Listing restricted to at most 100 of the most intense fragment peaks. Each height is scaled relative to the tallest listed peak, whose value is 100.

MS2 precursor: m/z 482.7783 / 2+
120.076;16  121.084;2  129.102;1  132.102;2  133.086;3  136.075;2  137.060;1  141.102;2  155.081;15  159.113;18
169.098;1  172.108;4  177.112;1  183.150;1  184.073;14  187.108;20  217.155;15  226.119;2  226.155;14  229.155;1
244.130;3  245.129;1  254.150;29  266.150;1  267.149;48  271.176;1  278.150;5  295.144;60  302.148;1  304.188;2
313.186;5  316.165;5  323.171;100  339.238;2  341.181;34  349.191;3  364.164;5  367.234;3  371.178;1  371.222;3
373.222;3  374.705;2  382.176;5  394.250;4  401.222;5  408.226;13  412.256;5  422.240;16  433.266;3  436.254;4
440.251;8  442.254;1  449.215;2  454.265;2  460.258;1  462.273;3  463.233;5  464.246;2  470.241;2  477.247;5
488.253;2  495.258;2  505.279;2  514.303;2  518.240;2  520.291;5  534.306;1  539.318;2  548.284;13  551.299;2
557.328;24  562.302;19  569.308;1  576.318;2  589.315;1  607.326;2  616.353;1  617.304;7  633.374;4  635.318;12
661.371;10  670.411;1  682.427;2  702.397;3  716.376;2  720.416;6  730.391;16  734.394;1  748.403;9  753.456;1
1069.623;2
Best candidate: FFIPGVSVV (very strong, 99%)
Modifications: none; Chemical formula: C49H73N9O11; Precursor error: -0.9 ppm; Matched intensity: 44%; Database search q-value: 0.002
Interpreted peaks: y2 at 217.155, int(GVS-H2O) at 226.119, int(GVS) at 244.130, int(PGV) at 254.150, a2 at 267.149, b2 at 295.144, y3 at 304.188, int(PGVS) at 341.181, int(IPGV) at 367.234, b3 at 408.226, int(PGVSV) at 440.251, b4 at 505.279, a5 at 534.306, y6-H2O at 539.318, y6 at 557.328, b5 at 562.302, a6 at 633.374, b6 at 661.371, y7 at 670.411, b7-H2O at 730.391, b7 at 748.403

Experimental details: The sample is from Homo sapiens. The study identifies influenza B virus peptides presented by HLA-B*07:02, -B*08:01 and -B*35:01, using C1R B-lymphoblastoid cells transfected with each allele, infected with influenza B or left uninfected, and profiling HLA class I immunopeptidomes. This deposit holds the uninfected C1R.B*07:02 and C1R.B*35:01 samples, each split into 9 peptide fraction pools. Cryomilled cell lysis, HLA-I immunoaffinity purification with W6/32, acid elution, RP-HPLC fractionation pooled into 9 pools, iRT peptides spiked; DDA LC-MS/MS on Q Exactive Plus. Sample conditions: strain: C1R.B*07:02; material: B-lymphoblastoid cells; genotype: transfected with HLA-B*07:02; treatment: uninfected; extract: HLA class I peptides immunopurified with W6/32 antibody; fraction: pool 8. Protease digestion: not performed.